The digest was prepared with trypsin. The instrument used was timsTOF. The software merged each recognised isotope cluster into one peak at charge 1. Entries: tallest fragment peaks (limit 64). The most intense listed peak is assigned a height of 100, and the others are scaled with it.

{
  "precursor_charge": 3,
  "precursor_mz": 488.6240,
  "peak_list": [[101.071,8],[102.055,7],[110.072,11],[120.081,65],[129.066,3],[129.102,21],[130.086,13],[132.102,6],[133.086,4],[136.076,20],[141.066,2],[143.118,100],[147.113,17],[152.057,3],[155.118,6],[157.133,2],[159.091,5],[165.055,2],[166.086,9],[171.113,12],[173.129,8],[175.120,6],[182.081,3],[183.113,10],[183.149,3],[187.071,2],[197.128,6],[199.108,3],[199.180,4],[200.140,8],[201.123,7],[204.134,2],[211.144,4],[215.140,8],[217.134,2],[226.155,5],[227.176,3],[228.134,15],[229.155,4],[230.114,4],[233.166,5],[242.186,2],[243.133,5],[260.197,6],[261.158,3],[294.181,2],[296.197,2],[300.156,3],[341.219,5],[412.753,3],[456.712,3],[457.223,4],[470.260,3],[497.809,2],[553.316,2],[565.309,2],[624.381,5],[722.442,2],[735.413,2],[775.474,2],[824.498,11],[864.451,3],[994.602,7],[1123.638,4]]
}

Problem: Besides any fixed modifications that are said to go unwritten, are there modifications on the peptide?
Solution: Yes, the peptide is modified: carbamidomethylation on the N-terminus.

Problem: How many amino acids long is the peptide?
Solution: Residues: 13.

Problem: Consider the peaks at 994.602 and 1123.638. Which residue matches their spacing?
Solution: Gap of 129.036 observed, consistent with residue mass 129.043 for glutamate (E).

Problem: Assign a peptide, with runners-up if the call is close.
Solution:
- [Carbamidomethyl]-LGIEGLSLHNILK (high)

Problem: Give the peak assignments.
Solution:
Imm-E	102.055
Imm-H	110.072
y1-H2O	129.102
y1-NH3	130.086
a1	143.118
y1	147.113
b1	171.113
int. LS-CO	173.129
int. LS-H2O	183.113
int. EG	187.071
int. IL-CO	199.180
a2	200.140
int. LS	201.123
int. IE-CO	215.140
int. IL	227.176
b2	228.134
y2-H2O	242.186
int. IE	243.133
y2	260.197
int. GIE	300.156
b3	341.219
y7^2+	412.753
b4	470.260
y9^2+	497.809
y10-H2O^2+	553.316
y5	624.381
y7	824.498
y9	994.602
y10	1123.638

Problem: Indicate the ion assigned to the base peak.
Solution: That's a1 at m/z 143.118, in other words the first residue (L), charge 1+, minus CO.

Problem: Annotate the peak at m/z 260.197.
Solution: The signal at m/z 260.197 is annotated y2: the last 2 residues (LK), charge 1+.

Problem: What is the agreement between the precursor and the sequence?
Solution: Error -0.4 ppm vs. calculated m/z 488.6242.

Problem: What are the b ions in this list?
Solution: b1, b2, b3 and b4.